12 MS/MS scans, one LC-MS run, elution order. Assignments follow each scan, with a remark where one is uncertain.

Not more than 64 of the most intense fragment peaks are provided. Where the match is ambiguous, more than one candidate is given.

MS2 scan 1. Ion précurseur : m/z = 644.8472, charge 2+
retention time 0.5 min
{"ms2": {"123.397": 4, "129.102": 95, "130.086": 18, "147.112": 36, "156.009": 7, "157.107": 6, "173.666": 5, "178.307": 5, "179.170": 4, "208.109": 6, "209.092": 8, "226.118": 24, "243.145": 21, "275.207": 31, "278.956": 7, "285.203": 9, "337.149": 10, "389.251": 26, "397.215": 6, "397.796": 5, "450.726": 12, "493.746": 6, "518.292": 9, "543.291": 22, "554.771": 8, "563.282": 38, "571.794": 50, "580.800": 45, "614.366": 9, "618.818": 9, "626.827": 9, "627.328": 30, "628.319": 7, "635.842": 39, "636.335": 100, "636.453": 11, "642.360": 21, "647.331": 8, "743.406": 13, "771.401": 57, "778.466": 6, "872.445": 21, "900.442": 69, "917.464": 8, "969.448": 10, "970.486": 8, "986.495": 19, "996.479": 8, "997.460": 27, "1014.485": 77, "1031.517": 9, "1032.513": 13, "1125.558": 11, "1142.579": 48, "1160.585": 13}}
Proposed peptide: RKEEVEENKK
Assignment confidence: very strong
Chemical formula: C53H93N17O20
Calculated mass: 1287.6783 Da
Intensity explained: 76%
Source protein: Bromodomain-containing protein 4 (BRD4, O60885)
Matched peaks: 147.112 -> y1, 275.207 -> y2, 389.251 -> y3, 518.292 -> y4, 647.331 -> y5, 285.203 -> b2, 543.291 -> b4, 642.360 -> b5, 771.401 -> b6, 900.442 -> b7, 450.726 -> b7(2+), 1014.485 -> b8, 1142.579 -> b9, 571.794 -> b9(2+), 129.102 -> y1-H2O, 130.086 -> y1-NH3, 493.746 -> y8-H2O(2+), 397.215 -> b3-NH3, 996.479 -> b8-H2O, 997.460 -> b8-NH3, 1125.558 -> b9-NH3, 563.282 -> b9-NH3(2+), 614.366 -> a5, 743.406 -> a6, 872.445 -> a7, 986.495 -> a8, 635.842 -> p-H2O(2+), 636.335 -> p-NH3(2+), 243.145 -> internal NK

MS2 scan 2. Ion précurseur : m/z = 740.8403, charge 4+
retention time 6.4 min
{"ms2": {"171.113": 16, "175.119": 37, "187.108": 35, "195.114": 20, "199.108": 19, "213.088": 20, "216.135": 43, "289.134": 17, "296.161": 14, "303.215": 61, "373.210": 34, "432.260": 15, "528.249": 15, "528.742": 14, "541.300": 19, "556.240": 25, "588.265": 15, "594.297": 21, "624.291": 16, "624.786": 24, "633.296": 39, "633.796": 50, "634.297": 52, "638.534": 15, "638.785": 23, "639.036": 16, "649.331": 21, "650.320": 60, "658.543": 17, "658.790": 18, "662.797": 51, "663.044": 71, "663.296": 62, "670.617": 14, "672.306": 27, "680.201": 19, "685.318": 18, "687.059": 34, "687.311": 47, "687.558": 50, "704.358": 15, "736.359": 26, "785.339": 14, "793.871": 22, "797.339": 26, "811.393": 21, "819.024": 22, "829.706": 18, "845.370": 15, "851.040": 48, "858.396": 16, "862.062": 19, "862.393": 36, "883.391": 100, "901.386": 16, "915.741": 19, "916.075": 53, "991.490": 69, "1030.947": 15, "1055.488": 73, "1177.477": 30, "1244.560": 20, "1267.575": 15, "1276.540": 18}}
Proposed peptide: SKPPPTYESEEEDKC[+57.0215]KPM[+15.9949]SYEEKR
Assignment confidence: very strong
Chemical formula: C125H194N32O47S2
Calculated mass: 2959.3216 Da
Intensity explained: 55%
Source protein: Bromodomain-containing protein 4 (BRD4, O60885)
Matched peaks: 175.119 -> y1, 303.215 -> y2, 432.260 -> y3, 811.393 -> y6, 1055.488 -> y8, 528.249 -> y8(2+), 672.306 -> y10(2+), 736.359 -> y11(2+), 793.871 -> y12(2+), 858.396 -> y13(2+), 1030.947 -> y16(2+), 851.040 -> y20(3+), 883.391 -> y21(3+), 662.797 -> y21(4+), 915.741 -> y22(3+), 687.059 -> y22(4+), 216.135 -> b2, 991.490 -> y8-CH4SO, 663.296 -> y10-H2O(2+), 704.358 -> y11-CH4SO(2+), 199.108 -> b2-NH3, 296.161 -> b3-NH3, 588.265 -> internal PPTYE, 685.318 -> internal PPPTYE, 663.044 -> y21(4+)+i, 687.311 -> y22(4+)+i, 687.558 -> y22(4+)+2i, 916.075 -> y22(3+)+i

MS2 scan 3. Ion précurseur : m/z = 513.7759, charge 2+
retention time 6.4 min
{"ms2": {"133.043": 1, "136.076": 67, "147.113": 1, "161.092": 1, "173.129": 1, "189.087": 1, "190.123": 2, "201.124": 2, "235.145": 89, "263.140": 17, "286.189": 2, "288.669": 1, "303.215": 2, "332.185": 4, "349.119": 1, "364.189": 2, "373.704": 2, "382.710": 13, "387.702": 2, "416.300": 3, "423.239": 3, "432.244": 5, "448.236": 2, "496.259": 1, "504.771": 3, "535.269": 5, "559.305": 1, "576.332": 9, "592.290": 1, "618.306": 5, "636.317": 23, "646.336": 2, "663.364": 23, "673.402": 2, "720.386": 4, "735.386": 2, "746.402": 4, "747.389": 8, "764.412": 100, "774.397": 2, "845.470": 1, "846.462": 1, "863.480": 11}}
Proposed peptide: YVTSC[+57.0215]LRK
Assignment confidence: very strong
Chemical formula: C44H75N13O13S
Calculated mass: 1025.5328 Da
Intensity explained: 88%
Source protein: Bromodomain-containing protein 4 (BRD4, O60885)
Matched peaks: 147.113 -> y1, 303.215 -> y2, 416.300 -> y3, 576.332 -> y4, 288.669 -> y4(2+), 663.364 -> y5, 332.185 -> y5(2+), 764.412 -> y6, 382.710 -> y6(2+), 863.480 -> y7, 432.244 -> y7(2+), 263.140 -> b2, 364.189 -> b3, 286.189 -> y2-NH3, 559.305 -> y4-NH3, 646.336 -> y5-NH3, 746.402 -> y6-H2O, 747.389 -> y6-NH3, 373.704 -> y6-H2O(2+), 845.470 -> y7-H2O, 846.462 -> y7-NH3, 423.239 -> y7-H2O(2+), 235.145 -> a2, 504.771 -> p-H2O(2+), 161.092 -> internal TS-CO, 173.129 -> internal VT-CO, 189.087 -> internal TS, 201.124 -> internal VT, 349.119 -> internal TSC[+57.0215], 133.043 -> immonium C(cam), 136.076 -> immonium Y

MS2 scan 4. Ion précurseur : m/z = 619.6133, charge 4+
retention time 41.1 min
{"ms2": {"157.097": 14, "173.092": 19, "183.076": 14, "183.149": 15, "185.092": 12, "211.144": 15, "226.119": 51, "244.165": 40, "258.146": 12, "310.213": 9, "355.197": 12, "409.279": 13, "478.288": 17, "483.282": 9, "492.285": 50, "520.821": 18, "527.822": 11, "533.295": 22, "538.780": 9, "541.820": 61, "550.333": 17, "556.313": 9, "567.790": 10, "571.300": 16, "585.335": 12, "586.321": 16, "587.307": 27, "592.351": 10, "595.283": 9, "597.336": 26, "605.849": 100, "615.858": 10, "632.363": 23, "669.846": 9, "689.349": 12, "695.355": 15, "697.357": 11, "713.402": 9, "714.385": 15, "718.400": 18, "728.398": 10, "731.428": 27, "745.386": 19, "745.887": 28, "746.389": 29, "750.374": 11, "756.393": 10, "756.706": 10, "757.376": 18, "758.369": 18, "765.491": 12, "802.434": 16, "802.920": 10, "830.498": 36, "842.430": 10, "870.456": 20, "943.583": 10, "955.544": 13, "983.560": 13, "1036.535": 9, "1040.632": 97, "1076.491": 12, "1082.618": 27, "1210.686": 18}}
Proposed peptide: KQELRAASVVQPQPLVVVKEEK
Assignment confidence: strong
Chemical formula: C110H191N31O33
Calculated mass: 2474.4221 Da
Intensity explained: 54%
Source protein: Bromodomain-containing protein 4 (BRD4, O60885)
Matched peaks: 533.295 -> y4, 632.363 -> y5, 731.428 -> y6, 830.498 -> y7, 943.583 -> y8, 1040.632 -> y9, 520.821 -> y9(2+), 983.560 -> b9, 492.285 -> b9(2+), 1082.618 -> b10, 541.820 -> b10(2+), 1210.686 -> b11, 605.849 -> b11(2+), 718.400 -> b13(2+), 258.146 -> y2-H2O, 185.092 -> b3-NH3(2+), 355.197 -> b6-NH3(2+), 483.282 -> b9-H2O(2+), 597.336 -> b11-NH3(2+), 183.149 -> internal PL-CO, 211.144 -> internal PL, 226.119 -> internal QP, 310.213 -> internal PLV, 409.279 -> internal PLVV

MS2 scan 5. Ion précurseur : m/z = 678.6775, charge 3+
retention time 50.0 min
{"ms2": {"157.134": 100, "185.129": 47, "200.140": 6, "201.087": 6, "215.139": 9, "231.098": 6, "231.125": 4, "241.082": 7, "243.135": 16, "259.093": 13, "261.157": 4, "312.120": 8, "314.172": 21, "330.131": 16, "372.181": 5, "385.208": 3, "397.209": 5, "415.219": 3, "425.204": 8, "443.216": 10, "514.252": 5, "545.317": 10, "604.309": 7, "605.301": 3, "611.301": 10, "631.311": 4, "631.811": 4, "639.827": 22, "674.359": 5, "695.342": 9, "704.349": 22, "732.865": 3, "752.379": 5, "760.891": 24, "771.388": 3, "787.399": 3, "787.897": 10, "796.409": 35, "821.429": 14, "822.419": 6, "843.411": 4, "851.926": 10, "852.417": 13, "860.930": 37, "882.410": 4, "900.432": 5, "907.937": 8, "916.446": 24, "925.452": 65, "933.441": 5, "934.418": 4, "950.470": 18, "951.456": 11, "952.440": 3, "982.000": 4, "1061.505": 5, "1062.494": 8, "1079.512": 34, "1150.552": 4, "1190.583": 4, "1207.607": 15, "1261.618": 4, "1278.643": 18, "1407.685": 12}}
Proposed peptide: ALEEALEAKEEFERQNK
Assignment confidence: very strong
Chemical formula: C87H140N24O32
Calculated mass: 2033.0065 Da
Intensity explained: 90%
Source protein: Myosin-10 (MYH10, P35580)
Matched peaks: 261.157 -> y2, 545.317 -> y4, 674.359 -> y5, 821.429 -> y6, 950.470 -> y7, 1079.512 -> y8, 1207.607 -> y9, 604.309 -> y9(2+), 1278.643 -> y10, 639.827 -> y10(2+), 1407.685 -> y11, 704.349 -> y11(2+), 760.891 -> y12(2+), 796.409 -> y13(2+), 860.930 -> y14(2+), 925.452 -> y15(2+), 982.000 -> y16(2+), 185.129 -> b2, 314.172 -> b3, 443.216 -> b4, 514.252 -> b5, 933.441 -> y7-NH3, 1061.505 -> y8-H2O, 1062.494 -> y8-NH3, 1190.583 -> y9-NH3, 1261.618 -> y10-NH3, 631.311 -> y10-NH3(2+), 695.342 -> y11-H2O(2+), 752.379 -> y12-NH3(2+), 787.399 -> y13-H2O(2+), 787.897 -> y13-NH3(2+), 851.926 -> y14-H2O(2+), 852.417 -> y14-NH3(2+), 916.446 -> y15-H2O(2+), 425.204 -> b4-H2O, 157.134 -> a2, 415.219 -> a4, 200.140 -> internal AK, 201.087 -> internal EA, 215.139 -> internal LE-CO, 231.098 -> internal EE-CO, 241.082 -> internal EE-H2O, 243.135 -> internal LE, 259.093 -> internal EE, 312.120 -> internal EEA-H2O, 330.131 -> internal EEA, 385.208 -> internal ALEA, 631.811 -> y10-NH3(2+)+i

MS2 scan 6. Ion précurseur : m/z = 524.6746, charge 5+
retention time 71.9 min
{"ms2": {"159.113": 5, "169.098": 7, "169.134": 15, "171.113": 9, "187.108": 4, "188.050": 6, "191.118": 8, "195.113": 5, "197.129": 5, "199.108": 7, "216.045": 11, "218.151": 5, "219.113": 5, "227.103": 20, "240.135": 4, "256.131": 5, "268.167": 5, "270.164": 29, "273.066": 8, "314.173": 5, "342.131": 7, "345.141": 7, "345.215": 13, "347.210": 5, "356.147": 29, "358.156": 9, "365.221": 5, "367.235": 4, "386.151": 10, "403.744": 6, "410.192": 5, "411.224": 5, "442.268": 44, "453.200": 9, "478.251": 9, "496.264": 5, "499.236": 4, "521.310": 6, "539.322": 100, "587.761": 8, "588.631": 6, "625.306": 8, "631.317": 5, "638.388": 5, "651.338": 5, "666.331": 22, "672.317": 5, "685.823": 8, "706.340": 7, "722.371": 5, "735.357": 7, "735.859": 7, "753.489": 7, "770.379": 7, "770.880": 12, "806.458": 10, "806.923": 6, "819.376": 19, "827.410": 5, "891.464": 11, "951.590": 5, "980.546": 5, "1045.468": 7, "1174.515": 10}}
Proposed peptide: FAKMPDEPEEPVVAVSSPAVPPPTK
Assignment confidence: very strong
Chemical formula: C119H187N27O37S
Calculated mass: 2618.3302 Da
Intensity explained: 72%
Source protein: Bromodomain-containing protein 4 (BRD4, O60885)
Matched peaks: 345.215 -> y3, 442.268 -> y4, 539.322 -> y5, 270.164 -> y5(2+), 638.388 -> y6, 403.744 -> y8(2+), 980.546 -> y10, 219.113 -> b2, 347.210 -> b3, 478.251 -> b4, 819.376 -> b7, 410.192 -> b7(2+), 1045.468 -> b9, 1174.515 -> b10, 587.761 -> b10(2+), 685.823 -> b12(2+), 735.357 -> b13(2+), 770.880 -> b14(2+), 521.310 -> y5-H2O, 672.317 -> b6-H2O, 191.118 -> a2, 159.113 -> internal VS-CO, 169.098 -> internal PA, 169.134 -> internal PV-CO, 171.113 -> internal VA, 187.108 -> internal VS, 195.113 -> internal PP, 197.129 -> internal PV, 199.108 -> internal PT, 227.103 -> internal EP, 256.131 -> internal SPA, 268.167 -> internal PAV, 342.131 -> internal PDE, 356.147 -> internal EPE, 365.221 -> internal PAVP, 367.235 -> internal PVVA, 453.200 -> internal PEEP, 651.338 -> internal PEEPVV, 735.859 -> b13(2+)+i

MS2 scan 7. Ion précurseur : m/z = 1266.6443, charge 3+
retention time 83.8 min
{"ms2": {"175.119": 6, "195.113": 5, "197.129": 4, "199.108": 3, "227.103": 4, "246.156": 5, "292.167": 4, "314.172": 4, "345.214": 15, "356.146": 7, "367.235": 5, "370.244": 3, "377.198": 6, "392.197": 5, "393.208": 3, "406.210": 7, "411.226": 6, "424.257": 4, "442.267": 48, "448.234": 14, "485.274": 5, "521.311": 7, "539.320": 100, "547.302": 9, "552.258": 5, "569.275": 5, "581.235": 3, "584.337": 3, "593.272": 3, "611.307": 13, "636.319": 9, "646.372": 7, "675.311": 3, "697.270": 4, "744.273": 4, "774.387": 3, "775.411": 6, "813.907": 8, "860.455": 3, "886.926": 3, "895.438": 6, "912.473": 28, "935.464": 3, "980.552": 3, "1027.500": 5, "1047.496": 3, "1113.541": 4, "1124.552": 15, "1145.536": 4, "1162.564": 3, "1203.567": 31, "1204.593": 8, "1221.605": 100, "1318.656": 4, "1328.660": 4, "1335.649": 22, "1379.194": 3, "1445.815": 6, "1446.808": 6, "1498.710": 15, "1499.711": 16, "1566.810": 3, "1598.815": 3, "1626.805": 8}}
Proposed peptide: KLQDVFEM[+15.9949]RFAKM[+15.9949]PDEPEEPVVAVSSPAVPPPTK
Assignment confidence: strong
Chemical formula: C170H269N41O53S2
Calculated mass: 3796.9056 Da
Intensity explained: 34%
Source protein: Bromodomain-containing protein 4 (BRD4, O60885)
Matched peaks: 345.214 -> y3, 442.267 -> y4, 539.320 -> y5, 980.552 -> y10, 1445.815 -> y15, 370.244 -> b3, 485.274 -> b4, 584.337 -> b5, 860.455 -> b7, 424.257 -> y4-H2O, 521.311 -> y5-H2O, 1598.815 -> y29-H2O(2+), 292.167 -> internal PPP, 356.146 -> internal EPE, 367.235 -> internal PVVA, 697.270 -> internal PDEPEE, 1446.808 -> y15+i

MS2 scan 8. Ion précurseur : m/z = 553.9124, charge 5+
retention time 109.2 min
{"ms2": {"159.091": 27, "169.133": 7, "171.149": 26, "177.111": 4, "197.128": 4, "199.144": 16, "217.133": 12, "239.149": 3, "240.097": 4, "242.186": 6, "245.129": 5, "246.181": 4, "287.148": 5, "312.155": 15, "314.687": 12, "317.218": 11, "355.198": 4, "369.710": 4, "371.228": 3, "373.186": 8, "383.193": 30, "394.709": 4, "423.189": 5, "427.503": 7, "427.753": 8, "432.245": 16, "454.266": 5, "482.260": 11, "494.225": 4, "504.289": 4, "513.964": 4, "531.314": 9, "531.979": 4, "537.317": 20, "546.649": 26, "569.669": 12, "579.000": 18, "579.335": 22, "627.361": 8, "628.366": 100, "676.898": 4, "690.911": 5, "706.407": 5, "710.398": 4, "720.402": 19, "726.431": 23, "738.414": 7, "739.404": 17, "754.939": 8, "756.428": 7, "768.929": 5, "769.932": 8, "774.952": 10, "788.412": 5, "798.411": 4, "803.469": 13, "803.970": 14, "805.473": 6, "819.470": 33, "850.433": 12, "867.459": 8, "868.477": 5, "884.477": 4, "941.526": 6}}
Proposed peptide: VVLKTLWKHQFAWPFQQPVDAVK
Assignment confidence: very strong
Chemical formula: C135H201N33O30
Calculated mass: 2764.5217 Da
Intensity explained: 69%
Source protein: Bromodomain-containing protein 4 (BRD4, O60885)
Matched peaks: 246.181 -> y2, 317.218 -> y3, 432.245 -> y4, 531.314 -> y5, 628.366 -> y6, 314.687 -> y6(2+), 756.428 -> y7, 884.477 -> y8, 199.144 -> b2, 690.911 -> b11(2+), 726.431 -> b12(2+), 819.470 -> b13(2+), 546.649 -> b13(3+), 579.000 -> b14(3+), 941.526 -> b15(2+), 738.414 -> y7-H2O, 739.404 -> y7-NH3, 369.710 -> y7-H2O(2+), 867.459 -> y8-NH3, 171.149 -> a2, 169.133 -> internal PV-CO, 197.128 -> internal PV, 217.133 -> internal PF-CO, 242.186 -> internal LK, 245.129 -> internal PF, 312.155 -> internal PVD, 373.186 -> internal PFQ, 383.193 -> internal PVDA, 482.260 -> internal PVDAV, 159.091 -> immonium W, 579.335 -> b14(3+)+i

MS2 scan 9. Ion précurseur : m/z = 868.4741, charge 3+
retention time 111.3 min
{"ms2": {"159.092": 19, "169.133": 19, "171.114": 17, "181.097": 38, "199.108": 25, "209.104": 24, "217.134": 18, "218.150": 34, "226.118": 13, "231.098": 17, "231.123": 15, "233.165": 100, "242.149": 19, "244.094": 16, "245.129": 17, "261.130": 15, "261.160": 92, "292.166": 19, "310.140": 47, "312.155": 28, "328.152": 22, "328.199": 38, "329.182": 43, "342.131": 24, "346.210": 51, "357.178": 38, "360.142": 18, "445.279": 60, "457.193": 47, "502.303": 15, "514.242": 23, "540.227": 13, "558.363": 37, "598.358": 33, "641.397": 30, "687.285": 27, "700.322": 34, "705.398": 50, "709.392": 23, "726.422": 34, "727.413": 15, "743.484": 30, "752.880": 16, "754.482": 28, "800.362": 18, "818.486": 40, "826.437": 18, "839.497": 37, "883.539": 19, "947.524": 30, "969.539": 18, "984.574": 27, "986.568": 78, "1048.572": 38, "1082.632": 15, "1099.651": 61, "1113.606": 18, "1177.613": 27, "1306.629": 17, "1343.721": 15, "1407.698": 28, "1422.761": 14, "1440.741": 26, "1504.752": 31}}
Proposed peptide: LFLQKINELPTEETEIM[+15.9949]IVQAK
Assignment confidence: very strong
Chemical formula: C117H195N27O37S
Calculated mass: 2602.3928 Da
Intensity explained: 72%
Source protein: Bromodomain-containing protein 4 (BRD4, O60885)
Matched peaks: 218.150 -> y2, 346.210 -> y3, 445.279 -> y4, 558.363 -> y5, 705.398 -> y6, 818.486 -> y7, 947.524 -> y8, 1048.572 -> y9, 1177.613 -> y10, 1407.698 -> y12, 1504.752 -> y13, 752.880 -> y13(2+), 261.160 -> b2, 502.303 -> b4, 743.484 -> b6, 986.568 -> b8, 1099.651 -> b9, 328.199 -> y3-H2O, 329.182 -> y3-NH3, 641.397 -> y6-CH4SO, 754.482 -> y7-CH4SO, 984.574 -> y9-CH4SO, 969.539 -> b8-NH3, 1082.632 -> b9-NH3, 233.165 -> a2, 171.114 -> internal PT-CO, 181.097 -> internal PT-H2O, 199.108 -> internal PT, 231.098 -> internal TE, 242.149 -> internal LQ, 244.094 -> internal NE, 310.140 -> internal PTE-H2O, 328.152 -> internal PTE, 342.131 -> internal TEE-H2O, 357.178 -> internal INE, 360.142 -> internal TEE, 457.193 -> internal PTEE, 687.285 -> internal PTEETE

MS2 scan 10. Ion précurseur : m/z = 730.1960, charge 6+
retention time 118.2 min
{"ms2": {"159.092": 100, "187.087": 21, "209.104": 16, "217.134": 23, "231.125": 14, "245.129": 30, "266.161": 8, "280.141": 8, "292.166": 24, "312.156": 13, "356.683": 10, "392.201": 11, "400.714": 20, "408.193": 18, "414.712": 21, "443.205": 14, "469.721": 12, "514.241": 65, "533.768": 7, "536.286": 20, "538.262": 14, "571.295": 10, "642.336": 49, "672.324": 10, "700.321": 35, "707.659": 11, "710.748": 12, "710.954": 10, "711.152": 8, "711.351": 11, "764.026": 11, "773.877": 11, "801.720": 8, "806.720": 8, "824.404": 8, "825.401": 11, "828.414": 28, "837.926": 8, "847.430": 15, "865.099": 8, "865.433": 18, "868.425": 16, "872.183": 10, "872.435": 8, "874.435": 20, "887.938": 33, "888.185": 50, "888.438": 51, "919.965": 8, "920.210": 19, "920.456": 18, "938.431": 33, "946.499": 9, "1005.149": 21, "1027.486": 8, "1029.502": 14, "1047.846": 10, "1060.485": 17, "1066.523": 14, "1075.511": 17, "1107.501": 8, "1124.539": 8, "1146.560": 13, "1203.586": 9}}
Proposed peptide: KHAAYAWPFYKPVDVEALGLHDYC[+57.0215]DIIKHPMDM[+15.9949]STIK
Assignment confidence: weak
Could also be: KHAAYAWPFYKPVDVEALGLHDYC[+57.0215]DIIKHPM[+15.9949]DMSTIK, weak
Source protein: Bromodomain-containing protein 4 (BRD4, O60885)
Matched peaks under the best match: 938.431 -> y8, 469.721 -> y8(2+), 1203.586 -> y10, 1060.485 -> y17(2+), 764.026 -> y19(3+), 801.720 -> y20(3+), 825.401 -> y21(3+), 1005.149 -> y26(3+), 1047.846 -> y27(3+), 266.161 -> b2, 571.295 -> b5, 642.336 -> b6, 828.414 -> b7, 414.712 -> b7(2+), 837.926 -> b14(2+), 874.435 -> y8-CH4SO, 280.141 -> internal HAA, 312.156 -> internal PVD, 408.193 -> internal PFY, 443.205 -> internal HAAY, 536.286 -> internal PFYK, 159.092 -> immonium W

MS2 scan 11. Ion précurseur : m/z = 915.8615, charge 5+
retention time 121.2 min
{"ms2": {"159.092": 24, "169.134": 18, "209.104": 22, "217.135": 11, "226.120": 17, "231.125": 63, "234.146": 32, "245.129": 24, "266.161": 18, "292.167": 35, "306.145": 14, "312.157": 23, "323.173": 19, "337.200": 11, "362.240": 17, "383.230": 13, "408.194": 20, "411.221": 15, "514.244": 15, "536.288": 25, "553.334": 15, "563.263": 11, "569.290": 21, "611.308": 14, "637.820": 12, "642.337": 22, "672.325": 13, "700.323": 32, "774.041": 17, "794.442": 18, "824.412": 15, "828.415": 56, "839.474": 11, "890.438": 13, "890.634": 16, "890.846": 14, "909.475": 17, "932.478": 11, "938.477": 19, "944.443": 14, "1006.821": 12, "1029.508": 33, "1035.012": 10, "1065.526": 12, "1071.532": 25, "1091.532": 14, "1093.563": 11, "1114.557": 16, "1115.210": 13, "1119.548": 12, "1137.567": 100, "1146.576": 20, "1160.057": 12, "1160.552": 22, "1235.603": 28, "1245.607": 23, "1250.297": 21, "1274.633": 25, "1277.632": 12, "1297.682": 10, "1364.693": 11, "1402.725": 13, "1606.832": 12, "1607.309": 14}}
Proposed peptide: KHAAYAWPFYKPVDVEALGLHDYC[+57.0215]DIIKHPMDMSTIKSK
Assignment confidence: strong
Chemical formula: C210H316N52O57S3
Calculated mass: 4574.2589 Da
Intensity explained: 47%
Source protein: Bromodomain-containing protein 4 (BRD4, O60885)
Matched peaks: 234.146 -> y2, 362.240 -> y3, 794.442 -> y7, 909.475 -> y8, 1137.567 -> y10, 569.290 -> y10(2+), 1274.633 -> y11, 637.820 -> y11(2+), 1402.725 -> y12, 1091.532 -> y18(2+), 1160.057 -> y19(2+), 1071.532 -> y28(3+), 266.161 -> b2, 337.200 -> b3, 642.337 -> b6, 828.415 -> b7, 1235.603 -> b10, 1119.548 -> y10-H2O, 306.145 -> internal AAY, 312.157 -> internal PVD, 408.194 -> internal PFY, 536.288 -> internal PFYK, 611.308 -> internal PVDVEA, 159.092 -> immonium W, 1160.552 -> y19(2+)+i

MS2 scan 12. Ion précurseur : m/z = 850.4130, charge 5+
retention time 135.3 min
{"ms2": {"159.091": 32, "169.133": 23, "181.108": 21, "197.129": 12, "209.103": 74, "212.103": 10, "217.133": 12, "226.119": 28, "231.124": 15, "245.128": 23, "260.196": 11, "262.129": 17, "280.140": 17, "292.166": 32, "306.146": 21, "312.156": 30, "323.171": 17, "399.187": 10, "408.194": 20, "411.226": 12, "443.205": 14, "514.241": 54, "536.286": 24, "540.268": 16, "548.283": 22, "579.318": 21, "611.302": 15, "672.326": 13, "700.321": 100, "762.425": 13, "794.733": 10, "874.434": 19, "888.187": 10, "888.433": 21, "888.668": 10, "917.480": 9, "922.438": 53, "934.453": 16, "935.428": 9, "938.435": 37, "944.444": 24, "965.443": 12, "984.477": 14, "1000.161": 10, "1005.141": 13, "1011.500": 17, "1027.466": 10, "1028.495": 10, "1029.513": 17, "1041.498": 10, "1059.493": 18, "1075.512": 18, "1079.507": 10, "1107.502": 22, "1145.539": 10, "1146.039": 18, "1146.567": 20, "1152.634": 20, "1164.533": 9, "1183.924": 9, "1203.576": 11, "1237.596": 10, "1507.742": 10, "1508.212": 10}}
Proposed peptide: HAAYAWPFYKPVDVEALGLHDYC[+57.0215]DIIKHPM[+15.9949]DMSTIK
Assignment confidence: moderate
Could also be: HAAYAWPFYKPVDVEALGLHDYC[+57.0215]DIIKHPMDM[+15.9949]STIK, very weak
Source protein: Bromodomain-containing protein 4 (BRD4, O60885)
Matched peaks under the best match: 260.196 -> y2, 579.318 -> y5, 938.435 -> y8, 1203.576 -> y10, 934.453 -> y15(2+), 1145.539 -> y19(2+), 1237.596 -> y21(2+), 1005.141 -> y26(3+), 209.103 -> b2, 280.140 -> b3, 443.205 -> b4, 514.241 -> b5, 700.321 -> b6, 399.187 -> b7(2+), 944.444 -> b8, 1107.502 -> b9, 874.434 -> y8-CH4SO, 1011.500 -> y9-CH4SO, 262.129 -> b3-H2O, 181.108 -> a2, 672.326 -> a6, 1079.507 -> a9, 169.133 -> internal PV-CO, 197.129 -> internal PV, 217.133 -> internal PF-CO, 245.128 -> internal PF, 292.166 -> internal YK, 306.146 -> internal AAY, 312.156 -> internal PVD, 408.194 -> internal PFY, 411.226 -> internal PVDV, 536.286 -> internal PFYK, 540.268 -> internal PVDVE, 611.302 -> internal PVDVEA, 159.091 -> immonium W, 1146.039 -> y19(2+)+i

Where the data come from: The sample was taken from Homo sapiens. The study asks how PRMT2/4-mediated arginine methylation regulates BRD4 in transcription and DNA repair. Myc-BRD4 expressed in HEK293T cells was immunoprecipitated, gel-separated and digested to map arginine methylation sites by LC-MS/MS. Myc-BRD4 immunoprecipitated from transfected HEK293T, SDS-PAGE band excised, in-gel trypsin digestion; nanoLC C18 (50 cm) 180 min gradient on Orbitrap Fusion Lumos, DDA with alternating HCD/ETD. Sample details: strain: HEK293T; material: Myc-BRD4 immunoprecipitate gel band; genotype: overexpression of Myc-BRD4. The sample was digested using trypsin. Fragment spectra were generated by HCD and measured on Orbitrap Fusion Lumos.